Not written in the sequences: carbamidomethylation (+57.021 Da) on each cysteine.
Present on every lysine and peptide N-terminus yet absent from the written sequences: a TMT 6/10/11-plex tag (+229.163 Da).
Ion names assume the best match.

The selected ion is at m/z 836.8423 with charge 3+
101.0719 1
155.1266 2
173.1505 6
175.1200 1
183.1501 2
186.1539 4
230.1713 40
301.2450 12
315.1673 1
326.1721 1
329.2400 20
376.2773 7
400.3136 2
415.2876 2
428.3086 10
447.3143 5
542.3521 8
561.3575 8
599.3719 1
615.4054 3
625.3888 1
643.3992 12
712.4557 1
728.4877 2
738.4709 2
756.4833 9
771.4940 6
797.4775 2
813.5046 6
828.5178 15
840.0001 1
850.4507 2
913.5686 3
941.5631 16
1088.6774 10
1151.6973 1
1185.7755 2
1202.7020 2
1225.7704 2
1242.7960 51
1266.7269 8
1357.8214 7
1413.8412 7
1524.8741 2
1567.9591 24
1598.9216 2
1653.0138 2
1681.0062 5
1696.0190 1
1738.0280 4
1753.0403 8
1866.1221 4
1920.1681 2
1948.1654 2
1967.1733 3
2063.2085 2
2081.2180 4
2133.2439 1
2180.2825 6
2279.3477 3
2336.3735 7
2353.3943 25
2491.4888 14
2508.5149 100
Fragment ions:
m/z 376.2773: y1
m/z 447.3143: y2
m/z 561.3575: y3
m/z 771.4940: y5
m/z 828.5178: y6
m/z 1185.7755: y7
m/z 1242.7960: y8
m/z 1357.8214: y9
m/z 1567.9591: y11
m/z 1696.0190: y12
m/z 1753.0403: y13
m/z 1866.1221: y14
m/z 1967.1733: y15
m/z 2081.2180: y16
m/z 2180.2825: y17
m/z 329.2400: b1
m/z 428.3086: b2
m/z 542.3521: b3
m/z 643.3992: b4
m/z 756.4833: b5
m/z 813.5046: b6
m/z 941.5631: b7
m/z 1151.6973: b9
m/z 1266.7269: b10
m/z 1681.0062: b12
m/z 1738.0280: b13
m/z 1948.1654: b15
m/z 2133.2439: b17
m/z 1225.7704: y8-NH3
m/z 840.0001: y12-NH3(2+)
m/z 2063.2085: y16-H2O
m/z 625.3888: b4-H2O
m/z 738.4709: b5-H2O
m/z 301.2450: a1
m/z 400.3136: a2
m/z 615.4054: a4
m/z 728.4877: a5
m/z 913.5686: a7
m/z 1653.0138: a12
m/z 1920.1681: a15
m/z 2508.5149: prec
m/z 315.1673: int. VNT
m/z 326.1721: int. PID
m/z 415.2876: int. GK
m/z 797.4775: int. PIDGKG
m/z 101.0719: immonium Q
m/z 230.1713: whole tag
Potential peptides:
  VVNTLGQPIDGKGPINAK [0.99]
Mods: only the fixed ones
Theoretical neutral mass: 2507.5044 Da
Precursor error: +0.3 ppm
Intensity explained: 83%
Organism: Cupriavidus necator
Observed mass: 2507.505 Da
Residues whose order the peaks leave open: P8-I9, P14-I15

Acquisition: The specimen is from Cupriavidus necator H16. Recorded for this sample: strain: H16; material: cells. Protease used: trypsin. MS instrument: Q Exactive. Where isotope peaks gave a fragment's charge, it was converted to its singly charged m/z.